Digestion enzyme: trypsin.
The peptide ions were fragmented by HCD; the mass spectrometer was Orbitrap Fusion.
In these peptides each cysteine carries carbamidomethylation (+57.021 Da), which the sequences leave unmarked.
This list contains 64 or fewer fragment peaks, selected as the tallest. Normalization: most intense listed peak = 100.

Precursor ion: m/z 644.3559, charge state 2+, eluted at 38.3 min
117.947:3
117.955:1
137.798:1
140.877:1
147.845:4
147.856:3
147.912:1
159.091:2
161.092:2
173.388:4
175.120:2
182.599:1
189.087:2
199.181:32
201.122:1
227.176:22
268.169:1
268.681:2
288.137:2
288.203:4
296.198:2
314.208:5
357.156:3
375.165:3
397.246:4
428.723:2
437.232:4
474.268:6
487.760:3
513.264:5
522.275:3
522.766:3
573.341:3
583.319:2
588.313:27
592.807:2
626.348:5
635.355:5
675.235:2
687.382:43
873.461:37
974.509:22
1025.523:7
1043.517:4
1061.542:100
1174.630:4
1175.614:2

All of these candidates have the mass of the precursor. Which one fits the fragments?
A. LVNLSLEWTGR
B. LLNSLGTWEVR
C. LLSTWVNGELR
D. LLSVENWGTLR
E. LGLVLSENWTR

C (LLSTWVNGELR). b and y ions matched: 2 for A, 4 for B, 13 for C, 8 for D and 2 for E.

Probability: 99%
Ions assigned: 159.091: imm. W, 161.092: internal ST-CO, 175.120: y1, 189.087: internal ST, 199.181: a2, 227.176: b2, 288.137: internal TW, 288.203: y2, 296.198: b3-H2O, 314.208: b3, 357.156: internal STW-H2O, 375.165: internal STW, 397.246: b4-H2O, 428.723: y7-NH3++, 437.232: y7++, 474.268: y4, 487.760: y8++, 522.275: y9-H2O++, 522.766: y9-NH3++, 583.319: b5-H2O, 588.313: y5, 635.355: p-H2O++, 687.382: y6, 873.461: y7, 974.509: y8, 1043.517: y9-H2O, 1061.542: y9, 1174.630: y10